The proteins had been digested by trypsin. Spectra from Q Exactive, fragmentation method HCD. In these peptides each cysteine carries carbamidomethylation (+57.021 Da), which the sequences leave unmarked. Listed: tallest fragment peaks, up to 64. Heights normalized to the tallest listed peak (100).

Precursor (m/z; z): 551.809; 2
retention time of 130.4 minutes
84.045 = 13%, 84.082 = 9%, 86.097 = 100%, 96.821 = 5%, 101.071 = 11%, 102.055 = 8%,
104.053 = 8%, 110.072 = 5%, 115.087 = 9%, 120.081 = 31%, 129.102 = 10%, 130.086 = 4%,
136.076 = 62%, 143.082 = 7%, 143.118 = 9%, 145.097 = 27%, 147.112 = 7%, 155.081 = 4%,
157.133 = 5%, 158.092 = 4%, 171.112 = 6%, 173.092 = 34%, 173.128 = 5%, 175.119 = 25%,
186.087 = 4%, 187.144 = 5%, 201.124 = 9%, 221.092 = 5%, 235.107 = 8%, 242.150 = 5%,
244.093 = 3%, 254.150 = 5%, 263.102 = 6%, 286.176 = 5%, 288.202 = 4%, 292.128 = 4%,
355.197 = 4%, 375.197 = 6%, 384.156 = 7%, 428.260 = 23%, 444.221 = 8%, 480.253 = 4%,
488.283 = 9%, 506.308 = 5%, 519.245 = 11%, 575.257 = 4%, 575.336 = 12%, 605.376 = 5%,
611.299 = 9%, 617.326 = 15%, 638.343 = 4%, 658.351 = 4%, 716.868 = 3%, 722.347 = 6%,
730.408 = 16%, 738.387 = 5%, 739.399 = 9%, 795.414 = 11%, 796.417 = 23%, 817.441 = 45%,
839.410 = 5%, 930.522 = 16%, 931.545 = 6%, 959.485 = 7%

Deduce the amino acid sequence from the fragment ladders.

Converting the precursor at m/z 551.809 (2+) to neutral mass gives 1101.603 Da.

With water plus a proton (19.018) as the starting point, the y ladder from the C-terminus reads:
y1 175.119: +156.101 = R
y3 375.197: +200.078 = a gap that may be A + E (this step gives no order)
y4 488.283: +113.086 = L/I
y5 617.326: +129.043 = E
y6 730.408: +113.082 = L/I
y7 817.441: +87.033 = S
y8 930.522: +113.081 = L/I
Delta mass, final y ion to intact peptide (MH+): 172.09 = a gap that may be A + T (this step gives no order)

b series | from N-terminus | start H+ (1.007):
b2 173.092: +172.085 = a gap that may be A + T (this step gives no order)
b3 286.176: +113.084 = L/I

Result: [172.085]LSLEL[200.078]R, incomplete where a mass is shown. L is written for L/I.

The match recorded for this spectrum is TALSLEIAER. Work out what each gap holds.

The gap of 172.085 is TA, calculated 172.085.
The gap of 200.078 is AE, calculated 200.080.
The peptide's calculated mass is 1101.603 Da.

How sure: 99%
What each peak is: 175.12: y1, 375.20: y3, 488.28: y4, 617.33: y5, 730.41: y6, 817.44: y7, 930.52: y8, 173.09: b2, 286.18: b3, 158.09: y1-NH3, 155.08: b2-H2O, 355.20: b4-H2O, 145.10: a2, 173.13: int(LS-CO), 201.12: int(LS), 84.05: E-H2O immonium, 86.10: L/I immonium, 102.06: E immonium